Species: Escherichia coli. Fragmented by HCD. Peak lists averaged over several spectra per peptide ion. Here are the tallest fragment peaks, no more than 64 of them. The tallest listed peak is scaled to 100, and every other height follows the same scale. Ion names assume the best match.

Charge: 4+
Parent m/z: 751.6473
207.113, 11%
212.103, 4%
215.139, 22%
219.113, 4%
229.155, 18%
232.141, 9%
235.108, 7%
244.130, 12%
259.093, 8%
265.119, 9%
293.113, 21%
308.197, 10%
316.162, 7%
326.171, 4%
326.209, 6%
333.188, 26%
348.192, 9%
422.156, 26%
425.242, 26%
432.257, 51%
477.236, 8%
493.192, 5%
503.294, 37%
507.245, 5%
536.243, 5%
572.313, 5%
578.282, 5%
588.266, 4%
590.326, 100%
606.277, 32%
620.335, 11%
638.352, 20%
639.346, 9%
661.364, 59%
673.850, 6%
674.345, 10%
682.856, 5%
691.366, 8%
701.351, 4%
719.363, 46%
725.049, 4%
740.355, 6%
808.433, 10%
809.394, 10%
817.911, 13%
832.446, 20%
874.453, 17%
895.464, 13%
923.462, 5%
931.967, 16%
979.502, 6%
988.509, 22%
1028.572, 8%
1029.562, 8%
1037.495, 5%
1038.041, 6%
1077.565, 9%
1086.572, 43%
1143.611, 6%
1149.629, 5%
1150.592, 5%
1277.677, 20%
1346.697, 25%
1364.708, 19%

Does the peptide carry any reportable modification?
No, none.

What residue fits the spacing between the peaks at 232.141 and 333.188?
With a residue mass of 101.048, threonine (T) matches the gap of 101.047.

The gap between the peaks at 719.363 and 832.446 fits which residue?
The two peaks differ by 113.083; this matches leucine or isoleucine (L/I), residue mass 113.084.

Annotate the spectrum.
{"y6": 590.326, "y7": 661.364, "y4": 432.257, "b6": 719.363, "y20(2+)": 1086.572, "y5": 503.294, "b5": 606.277, "int. PVLD": 425.242, "y3": 333.188, "int. YEE": 422.156, "y18(2+)": 988.509, "int. YE": 293.113, "b7": 832.446, "y16(2+)": 874.453, "y17(2+)": 931.967, "y15(2+)": 817.911, "y9": 895.464, "int. SF-CO": 207.113, "y15-NH3(2+)": 809.394, "y8": 808.433, "y20-H2O(2+)": 1077.565, "y2": 232.141, "b3": 348.192, "int. YE-CO": 265.119, "int. EE": 259.093, "b9": 1028.572, "b9 isotope": 1029.562, "a6": 691.366, "b4": 477.236, "int. SF": 235.108, "y3-NH3": 316.162, "int. PRDELE": 740.355, "y19(2+)": 1038.041, "y18-H2O(2+)": 979.502, "a5": 578.282, "y6-H2O": 572.313, "y17-NH3(2+)": 923.462, "int. DLP": 326.171, "b5-H2O": 588.266, "b6-H2O": 701.351, "int. FA": 219.113}

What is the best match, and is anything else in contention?
AIYEEIIPVLDLPRDELESFASAVTGR
Assignment confidence: confident, 99%

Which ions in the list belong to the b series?
b3, b4, b5, b6, b7 and b9.

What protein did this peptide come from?
Altronate oxidoreductase (uxaB, P0A6L7), residues 320 to 346.

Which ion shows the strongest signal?
m/z 590.326 represents y6, namely the last 6 residues (SAVTGR), charge 1+.

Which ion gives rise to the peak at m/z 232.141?
You are looking at y2 at m/z 232.141, which corresponds to the last 2 residues (GR), charge 1+.